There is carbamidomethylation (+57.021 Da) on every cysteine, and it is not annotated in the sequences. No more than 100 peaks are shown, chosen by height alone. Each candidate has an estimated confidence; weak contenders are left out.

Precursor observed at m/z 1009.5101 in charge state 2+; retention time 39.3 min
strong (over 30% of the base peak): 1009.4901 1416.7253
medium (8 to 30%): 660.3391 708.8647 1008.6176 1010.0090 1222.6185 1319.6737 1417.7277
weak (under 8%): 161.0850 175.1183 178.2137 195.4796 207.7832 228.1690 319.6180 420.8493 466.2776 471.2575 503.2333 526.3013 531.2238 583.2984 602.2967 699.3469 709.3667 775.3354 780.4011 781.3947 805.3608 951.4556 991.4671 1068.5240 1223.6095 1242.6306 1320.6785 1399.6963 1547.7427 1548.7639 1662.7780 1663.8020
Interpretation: VKQDMPPPGGYGPIDYKR [90%]
Modified residues: none
Chemical formula: C91H140N24O26S
Share of listed intensity explained: 51%
Cleavages seen: 8 of 17
Protein's organism: Homo sapiens
Stretches of unproven order: V1-K2, P8-D15, Y16-K17
Fragment ions: 175.1183 y1, 466.2776 y3, 1222.6185 y11, 1319.6737 y12, 660.3391 y12²⁺, 1416.7253 y13, 708.8647 y13²⁺, 1547.7427 y14, 1662.7780 y15, 228.1690 b2, 471.2575 b4, 602.2967 b5, 699.3469 b6, 1399.6963 y13-NH3, 951.4556 y17-NH3²⁺, 709.3667 y13²⁺ M+1, 1320.6785 y12 M+1, 1417.7277 y13 M+1

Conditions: The specimen is from Homo sapiens. Recorded for this sample: material: retinal pigment epithelium, organelle-enriched fraction; clinical group: no AMD (Minnesota Grading System stage 1). Cleavage enzyme: trypsin. Tandem mass spectra were obtained on Orbitrap Fusion Lumos.